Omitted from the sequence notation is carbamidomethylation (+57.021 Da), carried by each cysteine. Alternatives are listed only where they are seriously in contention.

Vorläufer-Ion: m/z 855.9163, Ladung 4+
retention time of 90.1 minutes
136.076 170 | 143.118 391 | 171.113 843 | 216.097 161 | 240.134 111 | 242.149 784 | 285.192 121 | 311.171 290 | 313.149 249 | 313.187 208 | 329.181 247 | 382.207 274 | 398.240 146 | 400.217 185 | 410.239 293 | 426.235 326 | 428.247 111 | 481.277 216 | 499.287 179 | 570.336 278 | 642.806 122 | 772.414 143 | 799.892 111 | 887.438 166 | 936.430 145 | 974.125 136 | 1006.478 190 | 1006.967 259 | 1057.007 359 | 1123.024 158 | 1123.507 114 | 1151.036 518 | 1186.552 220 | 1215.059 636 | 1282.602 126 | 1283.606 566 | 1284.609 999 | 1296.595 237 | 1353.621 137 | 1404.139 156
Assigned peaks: imm Y 136.076; a2 143.118; b2 171.113; b3 242.149; a4 285.192; ITN-H2O internal 311.171; b4 313.187; ITN internal 329.181; b5-H2O 382.207; b5 400.217; VITN internal 428.247; b6-H2O 481.277; b6 499.287; y6 570.336; y8 772.414; y9 887.438; y21^2 1123.507
Leading candidate: VAAASVITNYGAGM[Oxidation]TGNELSHDETKDMAPIGGAR (90%)
PTMs: oxidation on M14; Error: +8.0 ppm; Bond coverage: 9 of 33; Source protein: Purine nucleoside phosphorylase (GGE16_005520, A0AAE2MPB2); Protein positions: 219-252; Stretches of unproven order: V1-A2, I7-G13, M14-K25, M27-A28, P29-R34

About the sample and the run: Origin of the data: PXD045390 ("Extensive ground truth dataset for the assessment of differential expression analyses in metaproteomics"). The proteins underwent trypsin digestion. Fragmentation: HCD; instrument: Orbitrap Exploris 480.